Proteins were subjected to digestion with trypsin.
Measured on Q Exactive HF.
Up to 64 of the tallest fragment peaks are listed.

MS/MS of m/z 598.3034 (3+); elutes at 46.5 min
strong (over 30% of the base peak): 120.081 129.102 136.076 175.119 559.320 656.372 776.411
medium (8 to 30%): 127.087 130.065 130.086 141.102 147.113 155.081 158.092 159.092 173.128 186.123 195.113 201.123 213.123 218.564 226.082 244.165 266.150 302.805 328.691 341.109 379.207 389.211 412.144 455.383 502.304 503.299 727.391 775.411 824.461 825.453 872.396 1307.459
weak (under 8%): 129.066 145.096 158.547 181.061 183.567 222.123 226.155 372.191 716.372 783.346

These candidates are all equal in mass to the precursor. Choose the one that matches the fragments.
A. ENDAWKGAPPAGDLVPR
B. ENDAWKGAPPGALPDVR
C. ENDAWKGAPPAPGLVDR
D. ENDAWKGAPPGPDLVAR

Candidate C. b and y ion matches: 7 for A, 6 for B, 10 for C and 4 for D.

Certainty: firm, 99%
Peak annotations:
internal-PG-CO 127.087
internal-GA 129.066
internal-PG 155.081
y1-NH3 158.092
W immonium 159.092
y1 175.119
internal-KG 186.123
y3++ 195.113
b2-H2O 226.082
internal-APP 266.150
y6++ 328.691
b3-H2O 341.109
y3-NH3 372.191
y3 389.211
b4-H2O 412.144
y4 502.304
y5 559.320
y6 656.372
y15++ 775.411
b7-H2O 783.346
y8 824.461
b8 872.396